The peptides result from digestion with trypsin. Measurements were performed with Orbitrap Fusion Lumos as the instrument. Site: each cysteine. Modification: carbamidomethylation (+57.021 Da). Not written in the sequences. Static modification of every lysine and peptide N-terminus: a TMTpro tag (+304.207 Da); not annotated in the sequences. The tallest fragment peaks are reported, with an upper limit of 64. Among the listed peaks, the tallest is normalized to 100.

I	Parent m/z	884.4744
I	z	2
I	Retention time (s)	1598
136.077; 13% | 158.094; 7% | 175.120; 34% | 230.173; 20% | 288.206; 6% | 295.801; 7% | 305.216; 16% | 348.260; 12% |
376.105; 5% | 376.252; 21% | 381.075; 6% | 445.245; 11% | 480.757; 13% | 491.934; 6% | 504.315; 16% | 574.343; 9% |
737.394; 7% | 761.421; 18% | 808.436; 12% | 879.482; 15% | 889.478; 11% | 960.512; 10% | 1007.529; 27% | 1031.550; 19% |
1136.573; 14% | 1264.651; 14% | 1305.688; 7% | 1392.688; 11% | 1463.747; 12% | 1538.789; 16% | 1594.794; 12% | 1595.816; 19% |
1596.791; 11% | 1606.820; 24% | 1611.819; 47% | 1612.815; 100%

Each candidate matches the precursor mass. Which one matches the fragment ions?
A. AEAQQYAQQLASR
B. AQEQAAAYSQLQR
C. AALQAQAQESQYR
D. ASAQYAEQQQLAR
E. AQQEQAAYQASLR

E - AQQEQAAYQASLR. Matched b and y ions: 3 for A, 7 for B, 3 for C, 3 for D and 15 for E.

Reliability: high
Assigned peaks: 136.08 = immonium Y, 158.09 = y1-NH3, 175.12 = y1, 288.21 = y2, 305.22 = cleaved tag, 348.26 = a1, 376.25 = b1, 504.32 = b2, 574.34 = y5, 737.39 = y6, 761.42 = b4, 808.44 = y7, 879.48 = y8, 889.48 = b5, 960.51 = b6, 1007.53 = y9, 1031.55 = b7, 1136.57 = y10, 1264.65 = y11, 1392.69 = y12